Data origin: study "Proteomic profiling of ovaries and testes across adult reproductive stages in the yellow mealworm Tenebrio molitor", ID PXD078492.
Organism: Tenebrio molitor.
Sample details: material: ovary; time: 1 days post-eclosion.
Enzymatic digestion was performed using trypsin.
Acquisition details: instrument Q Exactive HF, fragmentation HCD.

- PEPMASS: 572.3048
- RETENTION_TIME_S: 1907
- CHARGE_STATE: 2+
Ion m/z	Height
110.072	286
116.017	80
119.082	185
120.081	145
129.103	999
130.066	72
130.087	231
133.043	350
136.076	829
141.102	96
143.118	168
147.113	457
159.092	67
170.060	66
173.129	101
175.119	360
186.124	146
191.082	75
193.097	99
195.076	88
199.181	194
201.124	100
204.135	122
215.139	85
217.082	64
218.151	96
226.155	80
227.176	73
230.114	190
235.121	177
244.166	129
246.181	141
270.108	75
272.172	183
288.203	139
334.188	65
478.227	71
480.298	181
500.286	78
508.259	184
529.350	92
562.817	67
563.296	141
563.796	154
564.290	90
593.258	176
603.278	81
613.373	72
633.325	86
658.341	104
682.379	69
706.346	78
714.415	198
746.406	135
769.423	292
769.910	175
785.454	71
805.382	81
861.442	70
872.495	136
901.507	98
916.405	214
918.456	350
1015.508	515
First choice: KPGDLSEELR
Estimated probability: 99%
Theoretical neutral mass: 1142.5932 Da | Error: +1.7 ppm
Matched peaks:
175.12	y1
288.20	y2
633.33	y5
746.41	y6
918.46	y8
1015.51	y9
508.26	y9++
226.16	b2
563.30	parent-H2O++
563.80	parent-NH3++
270.11	int(PGD)